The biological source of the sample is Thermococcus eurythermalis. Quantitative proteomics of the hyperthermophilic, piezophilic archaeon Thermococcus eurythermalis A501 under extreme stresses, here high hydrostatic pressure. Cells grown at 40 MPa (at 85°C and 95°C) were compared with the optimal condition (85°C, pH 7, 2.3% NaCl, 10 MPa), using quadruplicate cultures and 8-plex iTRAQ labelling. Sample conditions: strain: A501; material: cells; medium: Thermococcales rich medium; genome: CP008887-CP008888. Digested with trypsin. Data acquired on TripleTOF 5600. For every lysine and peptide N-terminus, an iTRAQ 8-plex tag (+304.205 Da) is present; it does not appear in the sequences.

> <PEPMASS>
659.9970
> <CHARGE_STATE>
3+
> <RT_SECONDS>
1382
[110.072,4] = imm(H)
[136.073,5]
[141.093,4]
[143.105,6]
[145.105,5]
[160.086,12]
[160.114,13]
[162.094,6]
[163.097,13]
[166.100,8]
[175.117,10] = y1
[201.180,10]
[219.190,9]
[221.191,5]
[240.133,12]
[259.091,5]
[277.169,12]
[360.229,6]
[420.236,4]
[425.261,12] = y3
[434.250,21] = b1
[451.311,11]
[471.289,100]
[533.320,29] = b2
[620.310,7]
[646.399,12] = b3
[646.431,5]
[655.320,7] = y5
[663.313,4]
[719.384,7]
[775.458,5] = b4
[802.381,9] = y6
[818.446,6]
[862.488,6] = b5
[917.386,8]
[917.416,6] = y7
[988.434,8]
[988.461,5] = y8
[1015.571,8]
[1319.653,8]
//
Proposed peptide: EVIESQADFDDHLR
Match probability: 0.99
Chemical formula: C78[13C]7H132N23[15N]O30
Monoisotopic mass: 1976.9746 Da
Error: -2.8 ppm
Intensity explained: 29%
Bond coverage: 11 of 13
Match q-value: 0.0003
Protein match: Bacteriochlorophyll synthase (TEU_02685, A0A097QS73)
Precursor neutral mass: 1976.969 Da
Residues the ladder does not order: H12-L13